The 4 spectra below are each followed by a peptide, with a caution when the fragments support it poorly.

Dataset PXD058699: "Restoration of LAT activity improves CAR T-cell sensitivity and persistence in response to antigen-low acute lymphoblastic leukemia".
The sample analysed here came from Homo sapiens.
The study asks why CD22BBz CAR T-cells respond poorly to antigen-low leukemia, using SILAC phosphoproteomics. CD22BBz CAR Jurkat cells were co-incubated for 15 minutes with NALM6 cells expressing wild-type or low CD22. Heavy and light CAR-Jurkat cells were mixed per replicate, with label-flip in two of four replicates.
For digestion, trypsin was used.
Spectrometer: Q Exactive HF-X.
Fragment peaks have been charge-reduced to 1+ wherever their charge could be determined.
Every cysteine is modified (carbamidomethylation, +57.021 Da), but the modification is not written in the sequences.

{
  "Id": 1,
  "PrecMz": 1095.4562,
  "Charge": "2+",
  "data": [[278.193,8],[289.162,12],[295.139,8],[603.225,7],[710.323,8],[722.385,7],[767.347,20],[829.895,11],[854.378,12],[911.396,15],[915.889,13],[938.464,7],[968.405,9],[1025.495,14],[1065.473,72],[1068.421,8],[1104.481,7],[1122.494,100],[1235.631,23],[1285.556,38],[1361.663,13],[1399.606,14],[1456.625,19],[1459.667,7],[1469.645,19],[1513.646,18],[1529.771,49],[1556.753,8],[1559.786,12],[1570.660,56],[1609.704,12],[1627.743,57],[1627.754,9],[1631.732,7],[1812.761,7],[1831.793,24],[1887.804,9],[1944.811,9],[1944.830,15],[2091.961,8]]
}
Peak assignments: 289.162 y3 | 710.323 y8 | 767.347 y9 | 854.378 y10 | 911.396 y11 | 1065.473 y13 | 1122.494 y14 | 1285.556 y15 | 1399.606 y16 | 1456.625 y17 | 1513.646 y18 | 1570.660 y19 | 915.889 y21 2+ | 1887.804 y22 | 1944.830 y23 | 1068.421 b11 | 1104.481 y14-H2O | 1812.761 y21-H2O | 603.225 b6-NH3
Best match: NMGGPYGGGNYGPGGSGGSGGYGGR
Certainty: 99%
Backbone bonds with an ion: 15 of 24
Protein match: Heterogeneous nuclear ribonucleoproteins A2/B1 (HNRNPA2B1, P22626)
Location: 326-350

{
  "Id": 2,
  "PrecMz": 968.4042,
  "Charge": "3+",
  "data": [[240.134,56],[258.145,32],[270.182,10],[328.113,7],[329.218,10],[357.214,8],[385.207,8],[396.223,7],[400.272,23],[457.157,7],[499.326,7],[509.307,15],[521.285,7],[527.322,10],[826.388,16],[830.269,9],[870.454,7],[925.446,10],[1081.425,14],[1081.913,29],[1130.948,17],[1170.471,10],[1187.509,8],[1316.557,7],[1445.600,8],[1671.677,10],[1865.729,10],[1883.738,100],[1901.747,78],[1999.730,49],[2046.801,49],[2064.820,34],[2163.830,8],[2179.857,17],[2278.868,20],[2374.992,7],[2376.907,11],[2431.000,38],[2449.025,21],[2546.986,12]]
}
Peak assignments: 400.272 y3 | 1170.471 y9 | 1999.730 y16 | 1081.913 y17 2+ | 2376.907 y19 | 2546.986 y21 | 258.145 b3 | 357.214 b4 | 527.322 b6 | 1187.509 y10-H3PO4 | 1316.557 y11-H3PO4 | 1445.600 y12-H3PO4 | 1901.747 y16-H3PO4 | 2064.820 y17-H3PO4 | 2179.857 y18-H3PO4 | 2449.025 y21-H3PO4 | 240.134 b3-H2O | 396.223 b5-H2O | 509.307 b6-H2O | 329.218 a4 | 499.326 a6 | 270.182 internal LVG | 328.113 internal PDD | 385.207 internal GLVD | 457.157 internal PDDE
Best match: GSLVGLVDYPDDEEEDEEEESS[Phospho]PRK
Certainty: 80%
Runners-up: GSLVGLVDYPDDEEEDEEEES[Phospho]SPRK - 10%
The peaks do not settle the modification site.
Protein match: Serine/threonine-protein phosphatase 4 regulatory subunit 3B (PPP4R3B, Q5MIZ7)
Location: 819-843

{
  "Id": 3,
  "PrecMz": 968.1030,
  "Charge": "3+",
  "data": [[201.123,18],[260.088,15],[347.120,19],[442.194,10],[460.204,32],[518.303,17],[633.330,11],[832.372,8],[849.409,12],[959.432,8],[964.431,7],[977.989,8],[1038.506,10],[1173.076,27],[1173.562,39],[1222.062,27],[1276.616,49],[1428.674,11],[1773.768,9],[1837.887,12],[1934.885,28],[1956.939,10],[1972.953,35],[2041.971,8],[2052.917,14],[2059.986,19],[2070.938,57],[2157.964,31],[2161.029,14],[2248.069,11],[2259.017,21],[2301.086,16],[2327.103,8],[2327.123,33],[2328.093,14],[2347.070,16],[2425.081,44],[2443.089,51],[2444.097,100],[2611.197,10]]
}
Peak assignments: 518.303 y4 | 633.330 y5 | 849.409 y7 | 964.431 y8 | 1276.616 y11 | 1773.768 y15 | 2070.938 y18 | 2157.964 y19 | 2259.017 y20 | 2443.089 y22 | 1222.062 y22 2+ | 201.123 b2 | 460.204 b5 | 832.372 b9 | 1972.953 y18-H3PO4 | 2052.917 y18-H2O | 2059.986 y19-H3PO4 | 2161.029 y20-H3PO4 | 2248.069 y21-H3PO4 | 2425.081 y22-H2O | 1173.076 y22-H3PO4 2+ | 442.194 b5-H2O | 260.088 internal SGD | 347.120 internal SSGD | 2444.097 y22 M+1
Best match: LSSGDPSTSPSLSQTT[Phospho]PSKDTDDQSRK
Certainty: 60%
Runners-up: LSSGDPSTSPSLS[Phospho]QTTPSKDTDDQSRK - 15%; LSSGDPSTSPSLSQT[Phospho]TPSKDTDDQSRK - 10%; anything else - 15%
The peaks do not settle the modification site.
Protein match: Protein phosphatase EYA3 (EYA3, Q99504)
Location: 254-280

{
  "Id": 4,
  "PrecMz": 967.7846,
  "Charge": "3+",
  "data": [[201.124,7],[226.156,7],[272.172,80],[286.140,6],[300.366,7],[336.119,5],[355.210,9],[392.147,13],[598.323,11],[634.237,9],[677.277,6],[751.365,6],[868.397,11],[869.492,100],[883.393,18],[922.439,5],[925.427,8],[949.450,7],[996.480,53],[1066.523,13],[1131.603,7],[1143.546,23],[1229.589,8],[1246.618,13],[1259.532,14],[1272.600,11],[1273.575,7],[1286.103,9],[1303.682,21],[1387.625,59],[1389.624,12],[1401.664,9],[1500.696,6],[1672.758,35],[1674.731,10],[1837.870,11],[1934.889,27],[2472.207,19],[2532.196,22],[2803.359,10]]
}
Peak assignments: 272.172 y2 | 1066.523 y9 | 1229.589 y10 | 1401.664 y12 | 226.156 b2 | 883.393 b8 | 996.480 b9 | 1143.546 b10 | 1272.600 b11 | 1387.625 b12 | 1500.696 b13 | 1672.758 b15 | 1934.889 b17 | 355.210 y3-H3PO4 | 869.492 y8-H3PO4 | 949.450 y8-H2O | 1131.603 y10-H3PO4 | 1303.682 y12-H3PO4 | 2532.196 b23-H3PO4 | 286.140 internal DIG | 336.119 internal GDY | 392.147 internal FED
Best match: KPPEADMNIFEDIGDYVPSTTKT[Phospho]PR
Certainty: 95%
Backbone bonds with an ion: 11 of 24
Protein match: Protein Red (IK, Q13123)
Location: 310-334